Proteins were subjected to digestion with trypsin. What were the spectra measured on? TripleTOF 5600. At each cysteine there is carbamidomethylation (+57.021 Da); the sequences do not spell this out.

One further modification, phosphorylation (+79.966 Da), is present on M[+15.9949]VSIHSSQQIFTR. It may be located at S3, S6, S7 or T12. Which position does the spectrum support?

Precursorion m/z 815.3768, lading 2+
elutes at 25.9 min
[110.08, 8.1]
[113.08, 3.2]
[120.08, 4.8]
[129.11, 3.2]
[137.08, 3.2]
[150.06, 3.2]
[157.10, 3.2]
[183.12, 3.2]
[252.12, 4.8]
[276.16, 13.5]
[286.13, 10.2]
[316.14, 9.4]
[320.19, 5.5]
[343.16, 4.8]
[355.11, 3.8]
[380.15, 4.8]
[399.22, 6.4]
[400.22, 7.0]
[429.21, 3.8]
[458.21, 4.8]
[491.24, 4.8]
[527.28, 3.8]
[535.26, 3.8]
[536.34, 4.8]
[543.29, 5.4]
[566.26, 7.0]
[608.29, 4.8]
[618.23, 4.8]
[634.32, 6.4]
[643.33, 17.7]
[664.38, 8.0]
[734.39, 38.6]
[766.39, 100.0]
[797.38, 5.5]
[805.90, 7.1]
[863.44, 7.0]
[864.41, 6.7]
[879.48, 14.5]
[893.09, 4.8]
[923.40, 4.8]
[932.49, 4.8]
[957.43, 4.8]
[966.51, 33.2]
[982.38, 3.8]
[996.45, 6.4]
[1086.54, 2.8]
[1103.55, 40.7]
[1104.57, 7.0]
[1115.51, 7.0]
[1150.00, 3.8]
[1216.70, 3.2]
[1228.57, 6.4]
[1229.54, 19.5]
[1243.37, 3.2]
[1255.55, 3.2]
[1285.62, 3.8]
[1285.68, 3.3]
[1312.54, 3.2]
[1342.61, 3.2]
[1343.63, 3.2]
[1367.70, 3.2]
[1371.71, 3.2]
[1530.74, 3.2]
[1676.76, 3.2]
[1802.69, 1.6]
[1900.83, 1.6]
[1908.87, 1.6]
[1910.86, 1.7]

The modification is placed on S3, which gives M[+15.9949]VS[+79.9663]IHSSQQIFTR. Localization to S3 is in line with y8 at 966.51 and y9 at 1103.55; localization to S6 is not. Ion(s) y7 at 879.48, y8 at 966.51 and y9 at 1103.55: match for S3, no match for S7. y7 at 879.48, y8 at 966.51 and y9 at 1103.55 will fit S3 but will not fit T12.

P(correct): 0.99
Fragment assignments:
120.08: imm. F
276.16: y2
316.14: b3-H3PO4
429.21: b4-H3PO4
543.29: y9-H2O++
643.33: y11-H3PO4++
664.38: y5
766.39: p-H3PO4++
879.48: y7
966.51: y8
996.45: b9-H3PO4
1086.54: y9-NH3
1103.55: y9
1285.68: y11-H3PO4